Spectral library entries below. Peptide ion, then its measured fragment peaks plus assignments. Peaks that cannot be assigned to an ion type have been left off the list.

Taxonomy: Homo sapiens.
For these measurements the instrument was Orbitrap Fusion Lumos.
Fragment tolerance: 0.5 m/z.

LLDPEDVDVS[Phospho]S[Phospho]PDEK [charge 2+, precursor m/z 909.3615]
> 1152.51	214 (y10-H3PO4)
> 938.47	354 (y8-H3PO4)
> 823.36	277 (y7-H3PO4)
> 747.46	275 (y13-H3PO4^2)
> 689.77	429 (y12-H3PO4^2)
> 641.43	225 (y11-H3PO4^2)
> 488.24	489 (y4)
> 342.18	822 (b3)
> 276.19	354 (y2)
> 227.21	637 (b2)
> 199.14	1000 (a2)
> 129.15	352 (y1-H2O)
Chance of being right: 99%